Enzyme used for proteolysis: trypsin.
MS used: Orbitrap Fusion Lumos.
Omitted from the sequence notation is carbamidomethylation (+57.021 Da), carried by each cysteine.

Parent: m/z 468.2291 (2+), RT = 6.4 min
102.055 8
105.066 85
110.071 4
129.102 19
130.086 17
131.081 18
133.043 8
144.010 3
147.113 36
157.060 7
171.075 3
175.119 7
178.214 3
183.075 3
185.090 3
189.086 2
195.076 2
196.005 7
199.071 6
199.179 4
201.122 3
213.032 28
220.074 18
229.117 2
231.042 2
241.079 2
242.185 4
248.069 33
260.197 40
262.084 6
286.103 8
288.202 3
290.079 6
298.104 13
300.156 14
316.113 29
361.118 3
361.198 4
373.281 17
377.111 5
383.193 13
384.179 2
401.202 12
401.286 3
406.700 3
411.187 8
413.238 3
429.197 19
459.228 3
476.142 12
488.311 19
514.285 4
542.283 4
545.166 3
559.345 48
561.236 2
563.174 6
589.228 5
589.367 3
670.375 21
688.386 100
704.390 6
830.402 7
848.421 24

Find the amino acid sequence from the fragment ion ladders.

The precursor's neutral mass is 934.444 Da, given m/z 468.2291 and charge 2+.

y ladder, starting at 19.018 for water plus a proton, read from the C-terminus:
y1 147.113: +128.095 = K
y2 260.197: +113.084 = L/I
y3 373.281: +113.084 = L/I
y4 488.311: +115.030 = D
y5 559.345: +71.034 = A
y6 688.386: +129.041 = E
y7 848.421: +160.035 = C(+57.02)
From the last y ion to the intact peptide (MH+): 87.03 = S

Start at 1.007 (a proton) and follow the b series from the N-terminus:
b2 248.069: +247.062 = a gap (could be C(+57.02) + S, in either order)
b3 377.111: +129.042 = E
b? 563.174: +186.063 = a gap (could be W, or A + D, or E + G, in either order)
How far from the last b ion to MH+ minus water? 354.27 = an unread stretch

SCEADILK, calculated mass 934.443 Da, is the peptide that was matched. The mass differences alone cannot distinguish L from I.

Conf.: 99%
Annotated peaks:
102.055 → E immonium
129.102 → y1-H2O+
130.086 → y1-NH3+
133.043 → C(cam) immonium
147.113 → y1+
201.122 → internal-DI-CO
220.074 → a2+
229.117 → internal-DI
242.185 → y2-H2O+
248.069 → b2+
260.197 → y2+
262.084 → internal-CE-CO
290.079 → internal-CE
298.104 → internal-EAD-H2O
300.156 → internal-ADI
316.113 → internal-EAD
361.118 → internal-CEA
373.281 → y3+
377.111 → b3+
413.238 → internal-ADIL
429.197 → internal-EADI
459.228 → prec-H2O++
476.142 → internal-CEAD
488.311 → y4+
545.166 → b5-H2O+
559.345 → y5+
563.174 → b5+
670.375 → y6-H2O+
688.386 → y6+
830.402 → y7-H2O+
848.421 → y7+